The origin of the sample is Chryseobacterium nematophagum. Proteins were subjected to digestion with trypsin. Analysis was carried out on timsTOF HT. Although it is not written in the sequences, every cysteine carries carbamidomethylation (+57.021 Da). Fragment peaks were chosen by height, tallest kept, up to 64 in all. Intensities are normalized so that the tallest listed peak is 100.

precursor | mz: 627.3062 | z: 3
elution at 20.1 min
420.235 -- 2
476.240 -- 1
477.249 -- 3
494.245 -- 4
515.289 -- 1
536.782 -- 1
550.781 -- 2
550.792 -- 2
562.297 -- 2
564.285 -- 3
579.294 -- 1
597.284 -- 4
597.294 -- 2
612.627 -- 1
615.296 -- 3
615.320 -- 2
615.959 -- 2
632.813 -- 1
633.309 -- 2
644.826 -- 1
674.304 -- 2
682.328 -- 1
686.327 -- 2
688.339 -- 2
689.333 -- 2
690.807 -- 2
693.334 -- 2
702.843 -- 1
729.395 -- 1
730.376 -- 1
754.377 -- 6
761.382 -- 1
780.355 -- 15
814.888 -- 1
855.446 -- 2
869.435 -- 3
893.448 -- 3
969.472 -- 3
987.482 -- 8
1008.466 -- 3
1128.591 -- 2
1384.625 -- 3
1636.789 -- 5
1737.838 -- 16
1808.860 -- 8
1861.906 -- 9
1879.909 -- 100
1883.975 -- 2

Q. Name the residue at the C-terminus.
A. K = lysine.

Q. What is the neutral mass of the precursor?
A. Subtract 1.00728 from the m/z and multiply the result by 3: 1878.897 Da.

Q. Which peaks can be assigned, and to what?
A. {"y4": 420.24, "y5": 477.25, "b10^2": 494.25, "b11^2": 550.78, "y6": 564.29, "y12^2": 597.29, "y13^2": 632.81, "y7": 693.33, "y15^2": 754.38, "y8": 780.36, "y17^2": 869.44, "y9": 893.45, "b10-H2O": 969.47, "b10": 987.48, "y10": 1008.47, "y16": 1636.79, "y17": 1737.84, "y18": 1808.86, "precursor": 1879.91}

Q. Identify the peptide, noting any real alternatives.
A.
  AATEKDAGKDISESGAMAK (99%)

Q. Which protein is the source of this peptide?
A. Cyclohex-1-ene-1-carbonyl-CoA dehydrogenase (D1632_13455, A0A3M7LAQ8), residues 302 to 320 (shared; other genes: 1).

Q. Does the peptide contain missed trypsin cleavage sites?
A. 2, after K5 and K9.

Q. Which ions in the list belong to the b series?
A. b10 and b11.